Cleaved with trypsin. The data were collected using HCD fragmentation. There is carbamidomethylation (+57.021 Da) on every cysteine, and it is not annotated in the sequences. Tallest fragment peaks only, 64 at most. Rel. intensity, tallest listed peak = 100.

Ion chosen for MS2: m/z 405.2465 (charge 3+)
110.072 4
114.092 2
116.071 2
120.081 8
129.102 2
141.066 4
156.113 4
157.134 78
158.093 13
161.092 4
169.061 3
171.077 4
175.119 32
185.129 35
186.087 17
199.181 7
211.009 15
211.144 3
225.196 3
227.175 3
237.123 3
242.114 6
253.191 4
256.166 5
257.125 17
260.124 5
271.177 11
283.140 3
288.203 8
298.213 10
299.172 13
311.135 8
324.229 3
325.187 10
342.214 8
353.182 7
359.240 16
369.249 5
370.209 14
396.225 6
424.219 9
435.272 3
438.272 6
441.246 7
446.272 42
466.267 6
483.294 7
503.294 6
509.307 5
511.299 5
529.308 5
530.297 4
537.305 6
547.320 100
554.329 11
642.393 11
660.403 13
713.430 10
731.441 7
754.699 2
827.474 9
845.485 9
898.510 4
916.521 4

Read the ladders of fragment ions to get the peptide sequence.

The precursor sits at m/z 405.2465 with charge 3+, so the neutral mass is 1212.718 Da.

y series, reading in from the C-terminus, initial value water plus a proton (19.018):
y1 175.119: +156.101 = R
y2 288.203: +113.084 = L/I
y3 359.240: +71.037 = A
y4 446.272: +87.032 = S
y5 547.320: +101.048 = T
y6 660.403: +113.083 = L/I
y7 731.441: +71.038 = A
y8 845.485: +114.044 = N
y9 916.521: +71.036 = A
Between the last y ion and the whole peptide (MH+): 297.20 = an open gap

We read the b series from the N-terminus, starting from a proton (1.007):
b2 185.129: +184.122 = a gap that could be A + L/I
b3 298.213: +113.084 = L/I
b4 369.249: +71.036 = A
b5 483.294: +114.045 = N
b6 554.329: +71.035 = A

Partial sequence: [gap 184.122]LANALTSALR. Read L as L or I.

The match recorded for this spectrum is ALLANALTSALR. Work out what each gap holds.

184.122 = AL (calculated 184.121)
Peptide mass: 1212.719 Da (calculated).

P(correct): 99%
Peak identities: a2 at 157.13, y1-NH3 at 158.09, y1 at 175.12, b2 at 185.13, int AN at 186.09, int LL-CO at 199.18, int LL at 227.18, int TSA-H2O at 242.11, int ANA at 257.13, int TSA at 260.12, y2-NH3 at 271.18, y2 at 288.20, b3 at 298.21, int LAN at 299.17, y3-NH3 at 342.21, y3 at 359.24, b4 at 369.25, int LANA at 370.21, y4 at 446.27, b5-NH3 at 466.27, b5 at 483.29, y5-H2O at 529.31, y5-NH3 at 530.30, b6-NH3 at 537.31, y5 at 547.32, b6 at 554.33, y6-H2O at 642.39, y6 at 660.40, y7-H2O at 713.43, y7 at 731.44, y8-H2O at 827.47, y8 at 845.49, y9-H2O at 898.51, y9 at 916.52